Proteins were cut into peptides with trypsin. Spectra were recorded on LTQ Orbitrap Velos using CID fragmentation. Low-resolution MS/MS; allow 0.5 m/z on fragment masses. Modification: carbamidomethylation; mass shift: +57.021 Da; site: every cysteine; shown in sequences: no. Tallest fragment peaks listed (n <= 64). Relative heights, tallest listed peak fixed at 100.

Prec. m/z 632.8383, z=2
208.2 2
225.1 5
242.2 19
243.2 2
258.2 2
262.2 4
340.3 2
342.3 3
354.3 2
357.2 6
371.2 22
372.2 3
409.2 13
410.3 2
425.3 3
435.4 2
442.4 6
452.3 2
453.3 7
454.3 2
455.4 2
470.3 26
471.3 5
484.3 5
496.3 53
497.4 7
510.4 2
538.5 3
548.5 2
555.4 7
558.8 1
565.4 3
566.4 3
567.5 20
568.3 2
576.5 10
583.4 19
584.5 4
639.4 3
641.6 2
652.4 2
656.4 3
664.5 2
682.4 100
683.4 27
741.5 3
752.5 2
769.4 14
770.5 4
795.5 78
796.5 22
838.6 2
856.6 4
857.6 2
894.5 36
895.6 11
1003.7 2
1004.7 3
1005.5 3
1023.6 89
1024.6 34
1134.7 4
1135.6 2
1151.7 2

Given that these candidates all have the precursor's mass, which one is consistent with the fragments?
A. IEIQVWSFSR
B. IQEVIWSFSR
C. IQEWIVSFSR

The peptide is IQEVIWSFSR (B). b and y ions matched in the spectrum: 13 for A, 16 for B and 13 for C.

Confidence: 0.99
Fragment annotation: 262.2 y2, 409.2 y3, 496.3 y4, 682.4 y5, 795.5 y6, 894.5 y7, 1023.6 y8, 1151.7 y9, 576.5 y9++, 242.2 b2, 371.2 b3, 470.3 b4, 583.4 b5, 769.4 b6, 1005.5 y8-H2O, 1134.7 y9-NH3, 567.5 y9-H2O++, 225.1 b2-NH3, 452.3 b4-H2O, 453.3 b4-NH3, 565.4 b5-H2O, 442.4 a4, 555.4 a5, 741.5 a6, 372.2 b3 13C, 410.3 y3 13C, 454.3 b4-NH3 13C, 471.3 b4 13C, 497.4 y4 13C, 584.5 b5 13C, 683.4 y5 13C, 770.5 b6 13C, 796.5 y6 13C, 895.6 y7 13C, 1024.6 y8 13C, 1135.6 y9-NH3 13C